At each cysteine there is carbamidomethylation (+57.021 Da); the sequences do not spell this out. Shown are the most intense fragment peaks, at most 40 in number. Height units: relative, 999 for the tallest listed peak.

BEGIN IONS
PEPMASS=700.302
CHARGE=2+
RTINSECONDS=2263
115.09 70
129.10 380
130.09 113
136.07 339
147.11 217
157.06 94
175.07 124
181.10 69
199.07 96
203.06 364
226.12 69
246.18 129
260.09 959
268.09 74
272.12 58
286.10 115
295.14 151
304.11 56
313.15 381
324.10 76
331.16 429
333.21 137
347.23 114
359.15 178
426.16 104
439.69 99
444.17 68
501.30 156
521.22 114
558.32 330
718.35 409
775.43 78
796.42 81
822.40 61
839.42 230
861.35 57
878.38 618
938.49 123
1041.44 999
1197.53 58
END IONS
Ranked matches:
1) SDGVYCCGPASVK [secure, 99%]
Calculated monoisotopic mass: 1398.5908 Da
Matched intensity: 81%
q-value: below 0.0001
Source protein: Protein-glutamine gamma-glutamyltransferase 2 (A0A671URP0)
Protein's organism: Sparus aurata
Measured neutral mass: 1398.589 Da
Peak identities: 129.10 y1-H2O, 130.09 y1-NH3, 136.07 immonium Y, 147.11 y1, 175.07 a2, 203.06 b2, 226.12 int. GPA, 246.18 y2, 260.09 b3, 272.12 int. DGV, 313.15 int. GPAS, 324.10 int. YC, 331.16 a4, 333.21 y3, 359.15 b4, 439.69 y8++, 501.30 y5, 521.22 y9++, 558.32 y6, 718.35 y7, 861.35 y8-NH3, 878.38 y8, 1041.44 y9, 1197.53 y11

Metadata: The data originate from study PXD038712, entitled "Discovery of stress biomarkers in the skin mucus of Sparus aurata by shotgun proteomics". Taxon: Sparus aurata. Sample details: material: skin mucus; treatment: repeated net-handling. Enzyme used for proteolysis: trypsin. Data were collected on Q Exactive.